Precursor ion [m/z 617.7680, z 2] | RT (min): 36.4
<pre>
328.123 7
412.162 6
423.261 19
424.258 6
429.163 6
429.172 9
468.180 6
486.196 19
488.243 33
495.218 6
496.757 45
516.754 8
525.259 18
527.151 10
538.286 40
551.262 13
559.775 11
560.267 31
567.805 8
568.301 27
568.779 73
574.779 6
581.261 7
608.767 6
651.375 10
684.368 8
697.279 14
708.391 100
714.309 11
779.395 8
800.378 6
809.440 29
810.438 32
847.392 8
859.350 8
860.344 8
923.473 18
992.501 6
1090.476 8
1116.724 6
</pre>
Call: SGS(ph)NTGLDYIK, probability 98%
Precursor error: -5.2 ppm; Matched intensity: 61%; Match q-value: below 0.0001; Protein match: Histamine H1 receptor (HRH1, P35367); Residues: 378-388; Precursor neutral mass: 1233.521 Da; Order not fixed by the main ion series: S1-G2, Y9-K11
Explained peaks:
<pre>
328.123 7 b4-H3PO4
412.162 6 none
423.261 19 y3
424.258 6 none
429.163 6 none
429.172 9 b5-H3PO4
468.180 6 none
486.196 19 b6-H3PO4
488.243 33 none
495.218 6 none
496.757 45 y9-H3PO4++
516.754 8 none
525.259 18 y10-H3PO4++
527.151 10 b5
538.286 40 y4
551.262 13 none
559.775 11 none
560.267 31 none
567.805 8 none
568.301 27 none
568.779 73 parent-H3PO4++
574.779 6 none
581.261 7 none
608.767 6 parent-H2O++
651.375 10 y5
684.368 8 none
697.279 14 none
708.391 100 y6
714.309 11 b8-H3PO4
779.395 8 none
800.378 6 none
809.440 29 y7
810.438 32 none
847.392 8 none
859.350 8 none
860.344 8 none
923.473 18 y8
992.501 6 y9-H3PO4
1090.476 8 y9
1116.724 6 none
</pre>

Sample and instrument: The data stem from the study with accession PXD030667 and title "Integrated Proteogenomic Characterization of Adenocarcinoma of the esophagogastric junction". In terms of species, the sample is from Homo sapiens. The digesting enzyme was trypsin. The measurements were made on autoflex.